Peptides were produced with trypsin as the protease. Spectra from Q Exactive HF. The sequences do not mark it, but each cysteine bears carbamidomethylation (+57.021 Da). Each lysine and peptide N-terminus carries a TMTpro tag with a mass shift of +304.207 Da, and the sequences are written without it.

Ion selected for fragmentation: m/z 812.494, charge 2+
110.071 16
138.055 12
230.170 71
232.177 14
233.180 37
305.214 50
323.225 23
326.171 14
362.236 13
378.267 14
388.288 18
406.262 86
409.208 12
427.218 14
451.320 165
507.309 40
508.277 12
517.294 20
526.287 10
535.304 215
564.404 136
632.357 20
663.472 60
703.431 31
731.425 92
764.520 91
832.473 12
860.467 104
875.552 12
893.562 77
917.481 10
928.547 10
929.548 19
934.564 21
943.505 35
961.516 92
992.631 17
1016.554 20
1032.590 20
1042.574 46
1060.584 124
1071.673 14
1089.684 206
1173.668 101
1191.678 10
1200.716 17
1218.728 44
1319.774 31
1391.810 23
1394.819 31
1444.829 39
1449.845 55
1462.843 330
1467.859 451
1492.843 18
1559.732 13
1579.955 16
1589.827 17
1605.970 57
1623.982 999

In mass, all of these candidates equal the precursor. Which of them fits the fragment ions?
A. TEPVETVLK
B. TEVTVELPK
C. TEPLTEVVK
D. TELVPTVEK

The answer is TEPVETVLK, option A. Matched b and y ions by option: 16 for A, 6 for B, 8 for C and 6 for D.

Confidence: very high, 99%
Peak labels: {"451.320": "y(1)+", "564.404": "y(2)+", "663.472": "y(3)+", "764.520": "y(4)+", "893.562": "y(5)+", "992.631": "y(6)+", "1089.684": "y(7)+", "1218.728": "y(8)+", "406.262": "b(1)+", "535.304": "b(2)+", "632.357": "b(3)+", "731.425": "b(4)+", "860.467": "b(5)+", "961.516": "b(6)+", "1060.584": "b(7)+", "1173.668": "b(8)+", "875.552": "y(5)-H2O+", "1071.673": "y(7)-H2O+", "1200.716": "y(8)-H2O+", "517.294": "b(2)-H2O+", "943.505": "b(6)-H2O+", "1042.574": "b(7)-H2O+", "378.267": "a(1)+", "507.309": "a(2)+", "703.431": "a(4)+", "832.473": "a(5)+", "1032.590": "a(7)+", "1623.982": "parent+", "326.171": "internal EPV", "427.218": "internal PVET", "526.287": "internal PVETV", "305.214": "cleaved tag"}